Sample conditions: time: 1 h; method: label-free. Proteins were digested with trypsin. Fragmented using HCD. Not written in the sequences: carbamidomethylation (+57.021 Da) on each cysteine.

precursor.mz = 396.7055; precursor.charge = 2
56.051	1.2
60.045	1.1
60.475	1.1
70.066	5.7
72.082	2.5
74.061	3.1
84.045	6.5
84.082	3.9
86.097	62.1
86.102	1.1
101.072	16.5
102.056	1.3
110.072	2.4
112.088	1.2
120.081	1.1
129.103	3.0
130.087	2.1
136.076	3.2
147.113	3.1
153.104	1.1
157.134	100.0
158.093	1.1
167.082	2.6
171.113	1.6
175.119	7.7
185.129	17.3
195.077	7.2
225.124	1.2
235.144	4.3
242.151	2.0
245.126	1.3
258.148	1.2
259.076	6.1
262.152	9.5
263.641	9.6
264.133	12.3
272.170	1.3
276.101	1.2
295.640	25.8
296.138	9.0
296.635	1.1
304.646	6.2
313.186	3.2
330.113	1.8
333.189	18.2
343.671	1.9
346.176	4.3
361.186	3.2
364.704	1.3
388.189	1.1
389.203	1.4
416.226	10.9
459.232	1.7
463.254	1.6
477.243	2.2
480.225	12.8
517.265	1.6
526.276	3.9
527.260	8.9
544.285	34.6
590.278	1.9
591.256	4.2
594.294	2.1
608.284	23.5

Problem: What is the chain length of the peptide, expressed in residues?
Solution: Residues: 7.

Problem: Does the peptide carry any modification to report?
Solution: Yes, the peptide has oxidation on M4.

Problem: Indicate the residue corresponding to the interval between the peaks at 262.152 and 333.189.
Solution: Taking the difference yields 71.037, in agreement with alanine (A), residue mass 71.037.

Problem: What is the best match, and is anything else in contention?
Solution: AIQM[Oxidation]ASR
Probability correct: 99%

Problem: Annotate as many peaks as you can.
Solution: {"immonium S": 60.045, "immonium Q-NH3": 84.045, "immonium L/I": 86.097, "immonium Q": 101.072, "immonium R-NH3": 112.088, "a2": 157.134, "y1-NH3": 158.093, "y1": 175.119, "b2": 185.129, "int IQ": 242.151, "y2-NH3": 245.126, "y2": 262.152, "int QM[Oxidation]": 276.101, "y5-H2O²⁺": 295.640, "y5²⁺": 304.646, "b3": 313.186, "y3": 333.189, "y6²⁺": 361.186, "parent-CH4SO²⁺": 364.704, "parent-NH3²⁺": 388.189, "y4-CH4SO": 416.226, "y4": 480.225, "y5-CH4SO": 544.285, "y5-H2O": 590.278, "y5-NH3": 591.256, "y5": 608.284}

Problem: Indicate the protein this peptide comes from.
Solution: Pleckstrin (PLEK, P08567), residues 341 to 347.